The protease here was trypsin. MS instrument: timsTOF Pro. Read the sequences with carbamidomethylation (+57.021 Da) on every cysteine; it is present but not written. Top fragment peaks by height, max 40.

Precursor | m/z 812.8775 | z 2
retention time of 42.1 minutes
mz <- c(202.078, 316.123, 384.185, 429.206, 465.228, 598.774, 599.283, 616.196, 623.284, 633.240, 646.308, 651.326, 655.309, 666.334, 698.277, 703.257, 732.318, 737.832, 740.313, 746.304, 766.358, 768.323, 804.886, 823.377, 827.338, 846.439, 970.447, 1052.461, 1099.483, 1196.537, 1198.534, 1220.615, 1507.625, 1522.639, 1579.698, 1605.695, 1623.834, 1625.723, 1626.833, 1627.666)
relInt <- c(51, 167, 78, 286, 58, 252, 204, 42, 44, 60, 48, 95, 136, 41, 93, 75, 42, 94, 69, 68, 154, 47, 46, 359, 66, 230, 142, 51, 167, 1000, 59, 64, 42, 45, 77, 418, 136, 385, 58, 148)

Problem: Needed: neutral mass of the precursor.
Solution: Multiplying (m/z − 1.00728) by 2 gives a neutral mass of 1623.740 Da.

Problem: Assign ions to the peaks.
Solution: 465.228 = y5, 651.326 = y7 +SV, 766.358 = y8 +D, 823.377 = y9 +G, 970.447 = y10 +F, 1099.483 = y11 +E, 1196.537 = y12 +P, 598.774 = y12++, 316.123 = b3 +NSN, 429.206 = b4 +L, 655.309 = b6 +PE, 646.308 = y13-H2O++

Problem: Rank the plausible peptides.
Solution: NSNLPEFGDSVSSGSK
Estimated confidence: 0.99

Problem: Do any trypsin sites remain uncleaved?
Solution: Zero missed sites.

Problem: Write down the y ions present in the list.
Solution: y5, y7, y8, y9, y10, y11 and y12.

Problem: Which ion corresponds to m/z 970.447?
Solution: It is y10 at m/z 970.447: the last 10 residues (FGDSVSSGSK), charge 1+.